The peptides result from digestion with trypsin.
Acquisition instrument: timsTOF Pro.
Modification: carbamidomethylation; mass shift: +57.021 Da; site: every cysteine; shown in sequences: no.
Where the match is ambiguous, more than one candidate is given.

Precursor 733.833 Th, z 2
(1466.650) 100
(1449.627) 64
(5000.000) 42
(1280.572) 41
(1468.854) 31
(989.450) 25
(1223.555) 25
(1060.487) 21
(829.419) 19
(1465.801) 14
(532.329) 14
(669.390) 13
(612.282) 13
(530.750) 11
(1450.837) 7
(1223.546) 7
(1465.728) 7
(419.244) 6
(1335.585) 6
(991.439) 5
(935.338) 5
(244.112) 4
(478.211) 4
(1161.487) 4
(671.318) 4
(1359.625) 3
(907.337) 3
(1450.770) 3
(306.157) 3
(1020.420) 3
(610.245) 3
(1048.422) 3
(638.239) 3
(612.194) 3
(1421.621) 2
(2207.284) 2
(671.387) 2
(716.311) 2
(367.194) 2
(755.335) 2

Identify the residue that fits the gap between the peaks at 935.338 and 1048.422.
A difference of 113.084 is observed; it matches leucine or isoleucine (L/I), residue mass 113.084.

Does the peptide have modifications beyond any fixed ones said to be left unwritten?
No, there is none to report.

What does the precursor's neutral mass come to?
The value is 1465.651 Da, the product of (m/z − 1.00728) and 2.

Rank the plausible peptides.
WGYACCHLLMR, probability 99%

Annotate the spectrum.
244.11 [b2] | 306.16 [y2] | 419.24 [y3] | 478.21 [b4] | 530.75 [y8^2] | 532.33 [y4] | 610.25 [a5] | 612.28 [y9^2] | 638.24 [b5] | 669.39 [y5] | 829.42 [y6] | 907.34 [a7] | 935.34 [b7] | 989.45 [y7] | 1020.42 [a8] | 1048.42 [b8] | 1060.49 [y8] | 1161.49 [b9] | 1223.55 [y9] | 1280.57 [y10] | 1466.65 [precursor]

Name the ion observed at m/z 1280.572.
m/z: 1280.572 | Ion: y10 | Description: the last 10 residues (GYACCHLLMR), charge 1+

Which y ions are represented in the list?
y2, y3, y4, y5, y6, y7, y8, y9 and y10.

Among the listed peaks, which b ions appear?
b2, b4, b5, b7, b8 and b9.